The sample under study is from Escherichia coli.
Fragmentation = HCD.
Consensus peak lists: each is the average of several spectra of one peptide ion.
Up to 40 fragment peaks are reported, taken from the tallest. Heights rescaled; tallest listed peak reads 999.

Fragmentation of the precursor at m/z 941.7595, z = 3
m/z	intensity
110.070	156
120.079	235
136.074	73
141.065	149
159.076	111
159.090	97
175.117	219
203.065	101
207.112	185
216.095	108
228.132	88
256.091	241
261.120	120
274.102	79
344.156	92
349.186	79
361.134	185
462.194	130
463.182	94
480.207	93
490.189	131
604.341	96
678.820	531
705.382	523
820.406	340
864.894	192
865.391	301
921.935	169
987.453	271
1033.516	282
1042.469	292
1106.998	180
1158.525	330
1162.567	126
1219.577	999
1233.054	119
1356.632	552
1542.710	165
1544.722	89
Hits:
  GTDSFSQQMLDAWHGENVDTSLTQR: confident, 99%
Mods: none
Calculated monoisotopic mass: 2822.2566 Da
Matched intensity: 80%
Residues whose order the peaks leave open: G1-T2, S6-L10, D11-A12, N17-V18, S21-Q24
Peak labels:
Imm-H 110.070
Imm-F 120.079
b2-H2O 141.065
b2 159.076
Imm-W 159.090
y1 175.117
int(DS) 203.065
int(SQ) 216.095
b3-H2O 256.091
b3 274.102
int(SQQ) 344.156
b4 361.134
b5-H2O 490.189
y5 604.341
y12^2+ 678.820
y6 705.382
y7 820.406
y15^2+ 864.894
y15^2+ M+1 865.391
y9 1033.516
y18-NH3^2+ 1042.469
y20^2+ 1158.525
y10 1162.567
y11 1219.577
y12 1356.632
y13 1542.710